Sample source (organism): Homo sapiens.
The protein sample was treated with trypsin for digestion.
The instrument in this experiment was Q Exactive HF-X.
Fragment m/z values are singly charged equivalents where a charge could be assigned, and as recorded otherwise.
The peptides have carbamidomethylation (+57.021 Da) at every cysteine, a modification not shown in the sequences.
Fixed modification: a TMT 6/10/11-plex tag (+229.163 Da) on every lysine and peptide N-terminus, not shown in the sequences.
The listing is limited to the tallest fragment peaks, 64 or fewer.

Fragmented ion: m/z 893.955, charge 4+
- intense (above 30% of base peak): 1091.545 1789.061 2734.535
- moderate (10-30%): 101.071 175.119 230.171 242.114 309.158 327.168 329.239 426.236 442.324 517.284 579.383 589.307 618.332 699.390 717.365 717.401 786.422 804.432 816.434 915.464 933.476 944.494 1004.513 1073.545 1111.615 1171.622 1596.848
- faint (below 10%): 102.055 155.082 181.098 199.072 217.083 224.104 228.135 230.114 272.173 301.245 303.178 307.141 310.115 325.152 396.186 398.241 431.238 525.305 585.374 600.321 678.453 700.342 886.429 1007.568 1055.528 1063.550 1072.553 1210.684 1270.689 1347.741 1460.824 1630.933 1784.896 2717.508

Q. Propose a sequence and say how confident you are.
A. ASETVSEASPGSTASQTGVPTQVVQQVQGTQQR (confident)

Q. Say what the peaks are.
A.
Q immonium	101.071
E immonium	102.055
internal PG	155.082
y1	175.119
internal SE-18	199.072
internal SE	217.083
internal SPG-18	224.104
internal QV	228.135
internal QT	230.114
whole tag	230.171
internal SPG	242.114
y2	303.178
internal PTQ-18	309.158
internal PTQ	327.168
internal VPTQ	426.236
y3	431.238
b3	517.284
internal PTQVV	525.305
y5	589.307
b4-18	600.321
b4	618.332
b5-18	699.390
y6-17	700.342
y6	717.365
b5	717.401
b6-18	786.422
b6	804.432
y7	816.434
b7-18	915.464
b7	933.476
y8	944.494
b8	1004.513
y9-17	1055.528
a9	1063.550
y9	1072.553
b9	1091.545
y10	1171.622
y11	1270.689
y14	1596.848